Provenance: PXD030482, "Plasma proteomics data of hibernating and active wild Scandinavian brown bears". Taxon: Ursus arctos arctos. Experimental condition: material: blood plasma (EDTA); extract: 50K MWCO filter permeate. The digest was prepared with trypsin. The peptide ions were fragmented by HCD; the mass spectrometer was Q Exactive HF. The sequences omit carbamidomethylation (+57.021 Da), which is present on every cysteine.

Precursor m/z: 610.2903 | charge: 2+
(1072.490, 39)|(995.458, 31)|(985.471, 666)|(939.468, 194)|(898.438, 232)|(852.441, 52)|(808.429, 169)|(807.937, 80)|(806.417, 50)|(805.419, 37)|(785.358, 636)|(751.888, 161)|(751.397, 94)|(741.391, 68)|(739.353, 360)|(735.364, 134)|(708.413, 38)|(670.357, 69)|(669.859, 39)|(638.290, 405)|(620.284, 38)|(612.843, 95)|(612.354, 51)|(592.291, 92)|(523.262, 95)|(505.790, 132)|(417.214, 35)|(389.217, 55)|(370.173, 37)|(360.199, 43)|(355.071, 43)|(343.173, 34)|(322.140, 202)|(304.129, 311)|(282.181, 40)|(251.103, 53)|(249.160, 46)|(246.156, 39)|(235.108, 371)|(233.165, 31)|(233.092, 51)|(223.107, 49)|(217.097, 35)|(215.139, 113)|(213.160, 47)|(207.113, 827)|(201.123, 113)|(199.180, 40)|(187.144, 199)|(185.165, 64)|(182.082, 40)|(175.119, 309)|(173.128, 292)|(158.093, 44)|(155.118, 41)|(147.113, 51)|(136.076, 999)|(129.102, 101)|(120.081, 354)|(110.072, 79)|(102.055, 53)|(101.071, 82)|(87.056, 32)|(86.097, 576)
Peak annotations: 86.097 is L/I immonium, 87.056 is N immonium, 120.081 is F immonium, 136.076 is Y immonium, 158.093 is y1-NH3, 173.128 is internal-SL-CO, 175.119 is y1, 201.123 is internal-SL, 207.113 is a2, 217.097 is b2-H2O, 223.107 is internal-YS-CO, 233.092 is internal-YS-H2O, 235.108 is b2, 246.156 is y2, 251.103 is internal-YS, 304.129 is b3-H2O, 322.140 is b3, 343.173 is y3-NH3, 360.199 is y3, 417.214 is b4-H2O, 523.262 is y4, 620.284 is y5-H2O, 638.290 is y5, 785.358 is y6, 898.438 is y7, 985.471 is y8
Call: AYSLFS[+27.9949]YNAR
Estimated confidence: 0.90
Mods: formylation on S6; Chemical formula: C56H78N14O17; Calculated monoisotopic mass: 1218.5669 Da; Precursor mass error: -0.7 ppm; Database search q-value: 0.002; Precursor neutral mass: 1218.566 Da